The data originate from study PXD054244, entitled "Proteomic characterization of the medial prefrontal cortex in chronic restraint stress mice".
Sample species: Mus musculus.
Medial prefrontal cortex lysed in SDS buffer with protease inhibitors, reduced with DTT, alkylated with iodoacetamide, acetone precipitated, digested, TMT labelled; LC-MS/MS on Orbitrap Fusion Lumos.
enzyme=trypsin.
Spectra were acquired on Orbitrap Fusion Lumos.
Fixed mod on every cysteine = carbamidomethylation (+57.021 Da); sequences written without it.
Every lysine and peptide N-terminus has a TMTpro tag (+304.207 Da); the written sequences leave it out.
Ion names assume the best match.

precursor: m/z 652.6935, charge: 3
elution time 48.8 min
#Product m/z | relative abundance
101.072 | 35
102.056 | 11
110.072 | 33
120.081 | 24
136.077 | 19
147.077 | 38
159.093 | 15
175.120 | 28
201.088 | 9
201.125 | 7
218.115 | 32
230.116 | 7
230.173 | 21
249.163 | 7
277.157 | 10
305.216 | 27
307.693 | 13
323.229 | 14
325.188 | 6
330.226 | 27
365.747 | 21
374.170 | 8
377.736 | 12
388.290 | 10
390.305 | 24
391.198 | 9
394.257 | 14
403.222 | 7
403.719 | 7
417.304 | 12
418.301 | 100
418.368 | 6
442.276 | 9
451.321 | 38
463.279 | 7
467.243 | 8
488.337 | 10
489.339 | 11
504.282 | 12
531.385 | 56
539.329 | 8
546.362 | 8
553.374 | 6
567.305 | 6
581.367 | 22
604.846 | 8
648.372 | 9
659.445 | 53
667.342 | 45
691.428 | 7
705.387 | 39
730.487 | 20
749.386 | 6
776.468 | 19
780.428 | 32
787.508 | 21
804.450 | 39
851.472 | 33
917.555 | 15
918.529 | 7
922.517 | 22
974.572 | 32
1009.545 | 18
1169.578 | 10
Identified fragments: y1 175.12, y3 391.20, y4 504.28, y5 667.34, y6 780.43, y7 851.47, y8 922.52, y9 1009.55, y10 1169.58, b1 418.30, b2 531.39, b3 659.45, b4 730.49, b5 787.51, y3-17 374.17, a1 390.31, int. LS 201.13, int. SAA 230.12, int. IY-28 249.16, int. IY 277.16, immonium Q 101.07, immonium E 102.06, immonium Y 136.08, intact tag 305.22
Peptide candidates:
#1 IIQAGCSAAIYLSER (very high)
Elemental formula: C79[13C]7H143N21[15N]2O26S
Theoretical neutral mass: 1955.0471 Da
Precursor error: +5.9 ppm
Bonds covered: 13 of 14
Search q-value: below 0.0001
Source protein: NADPH-dependent 3-demethoxyubiquinone 3-hydroxylase, mitochondrial (Coq7, P97478)
Residues: 202-216
Measured neutral mass: 1955.059 Da